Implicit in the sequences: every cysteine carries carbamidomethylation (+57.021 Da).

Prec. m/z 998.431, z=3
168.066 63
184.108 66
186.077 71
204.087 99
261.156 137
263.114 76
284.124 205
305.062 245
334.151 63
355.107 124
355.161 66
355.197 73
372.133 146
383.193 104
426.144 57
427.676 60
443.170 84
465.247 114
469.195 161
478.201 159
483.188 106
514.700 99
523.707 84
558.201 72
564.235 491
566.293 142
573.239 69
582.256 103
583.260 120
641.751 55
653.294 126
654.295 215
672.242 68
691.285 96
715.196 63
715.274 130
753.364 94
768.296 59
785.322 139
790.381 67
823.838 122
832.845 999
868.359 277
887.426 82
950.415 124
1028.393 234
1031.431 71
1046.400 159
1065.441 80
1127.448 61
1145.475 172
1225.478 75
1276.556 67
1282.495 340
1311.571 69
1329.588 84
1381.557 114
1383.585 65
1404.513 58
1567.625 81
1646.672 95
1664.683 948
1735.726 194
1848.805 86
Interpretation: NPCAN[Deamidated]GGLCTVLAPGEVGCDCSHTGFGGK (probable, 95%)
PTMs: deamidation on N5 | Molecular formula: C121H189N37O44S4 | Calculated mass: 2992.2572 Da | Explained intensity: 66% | Cleavages seen: 19 of 28 | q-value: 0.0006
What each peak is:
| m/z | ion |
|---|---|
| 832.845 | y16(2+) |
| 1664.683 | y16 |
| 1282.495 | y12 |
| 868.359 | y17(2+) |
| 1028.393 | b10-18 |
| 284.124 | internal PGE |
| 1735.726 | y17 |
| 1145.475 | b11 |
| 1046.400 | b10 |
| 372.133 | b3 |
| 566.293 | y6 |
| 785.322 | b8 |
| 261.156 | y3 |
| 950.415 | y9 |
| 355.107 | b3-17 |
| 823.838 | y16-18(2+) |
| 1381.557 | y13 |
| 465.247 | y5 |
| 383.193 | internal PGEV |
| 691.285 | y13(2+) |
| 1646.672 | y16-18 |
| 1848.805 | y18 |
| 1329.588 | b13 |
| 443.170 | b4 |
| 1567.625 | y15 |
| 1065.441 | y10 |
| 1225.478 | y11 |
| 558.201 | b5 |
| 1311.571 | y26(2+) |
| 672.242 | b7 |
| 790.381 | y8 |
| 184.108 | a2 |
| 355.161 | internal APGE |
| 1127.448 | b11-18 |
| 768.296 | b8-17 |
| 426.144 | b4-17 |
| 641.751 | y12(2+) |

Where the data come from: Sample organism: Mus musculus. Sample conditions: material: cerebrospinal fluid. Proteins were cut into peptides with trypsin. Instrument = Q Exactive HF; fragmentation = HCD.